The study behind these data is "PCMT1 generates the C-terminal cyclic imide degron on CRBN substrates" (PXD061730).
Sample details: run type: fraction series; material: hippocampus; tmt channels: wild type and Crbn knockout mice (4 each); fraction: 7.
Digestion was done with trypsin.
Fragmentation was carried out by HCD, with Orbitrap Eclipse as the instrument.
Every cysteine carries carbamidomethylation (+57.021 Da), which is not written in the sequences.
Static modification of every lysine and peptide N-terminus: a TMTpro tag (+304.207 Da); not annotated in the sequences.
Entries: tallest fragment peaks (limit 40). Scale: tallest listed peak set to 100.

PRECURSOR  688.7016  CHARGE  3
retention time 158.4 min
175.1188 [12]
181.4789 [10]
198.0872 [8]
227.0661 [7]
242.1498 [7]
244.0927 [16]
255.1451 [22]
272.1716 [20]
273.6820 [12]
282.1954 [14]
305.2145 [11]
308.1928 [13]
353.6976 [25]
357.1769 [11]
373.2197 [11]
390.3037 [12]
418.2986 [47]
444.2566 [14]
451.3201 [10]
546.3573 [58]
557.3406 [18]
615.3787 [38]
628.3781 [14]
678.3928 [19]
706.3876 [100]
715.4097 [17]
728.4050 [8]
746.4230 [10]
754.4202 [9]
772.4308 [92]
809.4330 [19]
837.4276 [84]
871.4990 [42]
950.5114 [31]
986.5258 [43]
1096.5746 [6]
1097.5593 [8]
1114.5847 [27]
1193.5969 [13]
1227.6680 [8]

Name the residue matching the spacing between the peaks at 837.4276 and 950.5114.
The two peaks differ by 113.0838; this matches leucine or isoleucine (L/I), residue mass 113.0841.

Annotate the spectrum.
175.1188 [y_1 +R] | 272.1716 [y_2 +P] | 373.2197 [y_3 +T] | 444.2566 [y_4 +A] | 557.3406 [y_5 +L] | 628.3781 [y_6 +A] | 715.4097 [y_7 +S] | 772.4308 [y_8 +G] | 871.4990 [y_9 +V] | 986.5258 [y_10 +D] | 1114.5847 [y_11 +Q] | 1227.6680 [y_12 +L] | 418.2986 [b_1 +I] | 546.3573 [b_2 +Q] | 706.3876 [b_3 +C] | 837.4276 [b_4 +M] | 950.5114 [b_5 +L] | 1193.5969 [b_7 +QD] | 255.1451 [y_2-NH3] | 754.4202 [y_8-H2O] | 1096.5746 [y_11-H2O] | 1097.5593 [y_11-NH3] | 390.3037 [a_1] | 678.3928 [a_3] | 809.4330 [a_4] | 242.1498 [internal LQ] | 244.0927 [internal QD] | 357.1769 [internal LQD] | 305.2145 [intact tag]

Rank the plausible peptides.
IQCMLQDVGSALATPR
How sure: 99%